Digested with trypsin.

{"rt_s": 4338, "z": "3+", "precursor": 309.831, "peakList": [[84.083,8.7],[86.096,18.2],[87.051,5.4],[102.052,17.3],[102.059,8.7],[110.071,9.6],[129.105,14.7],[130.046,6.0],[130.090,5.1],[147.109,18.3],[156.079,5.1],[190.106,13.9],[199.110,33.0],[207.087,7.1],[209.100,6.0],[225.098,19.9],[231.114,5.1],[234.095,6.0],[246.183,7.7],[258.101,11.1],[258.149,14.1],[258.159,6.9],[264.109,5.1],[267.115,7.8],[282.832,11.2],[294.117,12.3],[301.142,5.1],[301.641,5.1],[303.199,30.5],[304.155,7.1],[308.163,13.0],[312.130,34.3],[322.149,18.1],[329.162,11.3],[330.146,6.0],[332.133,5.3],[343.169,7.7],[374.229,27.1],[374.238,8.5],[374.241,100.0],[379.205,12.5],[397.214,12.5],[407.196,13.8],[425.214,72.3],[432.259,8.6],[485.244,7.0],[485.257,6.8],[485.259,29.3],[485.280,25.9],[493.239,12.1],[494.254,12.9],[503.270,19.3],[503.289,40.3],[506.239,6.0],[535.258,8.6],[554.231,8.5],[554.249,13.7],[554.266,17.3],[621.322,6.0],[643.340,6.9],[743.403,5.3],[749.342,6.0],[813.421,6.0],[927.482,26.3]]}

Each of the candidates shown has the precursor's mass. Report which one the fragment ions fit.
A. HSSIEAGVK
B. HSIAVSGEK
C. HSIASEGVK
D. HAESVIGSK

A; HSSIEAGVK. Matched b and y ions: 8 for A, 1 for B, 3 for C and 1 for D.

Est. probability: 0.99
Interpreted peaks: 246.183 y2+ | 303.199 y3+ | 374.238 y4+ | 503.289 y5+ | 225.098 b2+ | 312.130 b3+ | 425.214 b4+ | 554.249 b5+ | 485.280 y5-H2O+ | 207.087 b2-H2O+ | 294.117 b3-H2O+ | 407.196 b4-H2O+ | 304.155 precursor-NH3+++ | 927.482 precursor+ | 86.096 imm L/I | 110.071 imm H